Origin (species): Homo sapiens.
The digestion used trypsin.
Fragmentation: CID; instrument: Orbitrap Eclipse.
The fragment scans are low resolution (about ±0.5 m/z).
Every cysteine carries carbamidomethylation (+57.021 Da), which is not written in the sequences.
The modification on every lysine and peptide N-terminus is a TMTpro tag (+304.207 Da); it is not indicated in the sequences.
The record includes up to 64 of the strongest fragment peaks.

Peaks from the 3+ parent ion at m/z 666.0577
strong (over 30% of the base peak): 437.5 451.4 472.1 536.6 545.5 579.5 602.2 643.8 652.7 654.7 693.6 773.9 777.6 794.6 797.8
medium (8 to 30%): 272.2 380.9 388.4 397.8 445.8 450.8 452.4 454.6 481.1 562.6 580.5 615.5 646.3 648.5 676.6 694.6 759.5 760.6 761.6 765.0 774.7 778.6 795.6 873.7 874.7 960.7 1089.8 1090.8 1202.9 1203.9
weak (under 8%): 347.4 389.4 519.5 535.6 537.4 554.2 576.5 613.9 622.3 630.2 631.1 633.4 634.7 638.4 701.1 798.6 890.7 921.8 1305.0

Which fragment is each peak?
y3++ 347.4; b4++ 380.9; y4++ 397.8; b5++ 437.5; y1 451.4; y1 iso1 452.4; y5++ 454.6; b6-H2O++ 472.1; b6++ 481.1; b7-H2O++ 536.6; b7++ 545.5; y7++ 562.6; y2 579.5; y2 iso1 580.5; b8++ 602.2; a3 633.4; b9++ 652.7; y3-NH3 676.6; y3 693.6; y3 iso1 694.6; b4 760.6; b4 iso1 761.6; b11++ 773.9; y4-NH3 777.6; y4-NH3 iso1 778.6; y4 794.6; y4 iso1 795.6; b5 873.7; b5 iso1 874.7; y5-NH3 890.7; b6 960.7; b7 1089.8; b8 1202.9

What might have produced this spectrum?
VQEVLSEITNQK (confidence 99%)

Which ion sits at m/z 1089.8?
m/z 1089.8 is assigned as b7, that is, the first 7 residues (VQEVLSE), charge 1+.

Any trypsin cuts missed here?
None.

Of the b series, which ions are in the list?
b4, b5, b6, b7, b8, b9 and b11.